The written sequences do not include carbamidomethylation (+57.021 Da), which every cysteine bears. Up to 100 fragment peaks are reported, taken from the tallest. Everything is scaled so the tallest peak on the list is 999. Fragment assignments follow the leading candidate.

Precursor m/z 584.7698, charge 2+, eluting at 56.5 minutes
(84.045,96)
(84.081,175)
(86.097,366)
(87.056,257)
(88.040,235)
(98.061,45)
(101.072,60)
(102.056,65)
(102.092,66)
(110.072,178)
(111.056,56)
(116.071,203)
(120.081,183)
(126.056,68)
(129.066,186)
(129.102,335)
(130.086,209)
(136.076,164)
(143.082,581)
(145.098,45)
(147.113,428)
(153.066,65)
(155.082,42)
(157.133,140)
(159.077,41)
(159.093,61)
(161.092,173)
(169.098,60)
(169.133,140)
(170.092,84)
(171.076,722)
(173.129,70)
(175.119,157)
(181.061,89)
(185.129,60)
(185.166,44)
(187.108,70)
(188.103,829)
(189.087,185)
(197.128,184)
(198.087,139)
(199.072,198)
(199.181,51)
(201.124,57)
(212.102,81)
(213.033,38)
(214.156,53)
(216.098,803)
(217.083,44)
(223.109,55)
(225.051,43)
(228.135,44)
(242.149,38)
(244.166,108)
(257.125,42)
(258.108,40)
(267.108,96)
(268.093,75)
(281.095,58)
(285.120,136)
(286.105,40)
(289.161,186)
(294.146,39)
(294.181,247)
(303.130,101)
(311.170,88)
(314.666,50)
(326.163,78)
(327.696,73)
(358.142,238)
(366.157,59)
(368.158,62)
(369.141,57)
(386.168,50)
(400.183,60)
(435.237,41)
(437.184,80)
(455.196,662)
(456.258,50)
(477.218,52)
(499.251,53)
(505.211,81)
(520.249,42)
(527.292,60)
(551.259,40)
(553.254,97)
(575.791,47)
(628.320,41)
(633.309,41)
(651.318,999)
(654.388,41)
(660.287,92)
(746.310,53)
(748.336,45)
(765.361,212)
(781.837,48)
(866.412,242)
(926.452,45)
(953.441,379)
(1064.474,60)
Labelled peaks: no ion series assigned
Possible identities: unassigned
Precursor neutral mass: 1167.525 Da

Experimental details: Organisms in this study: Caenorhabditis elegans and Homo sapiens. Digestion protease: trypsin. Tandem mass spectra were obtained on Q Exactive HF by means of HCD fragmentation.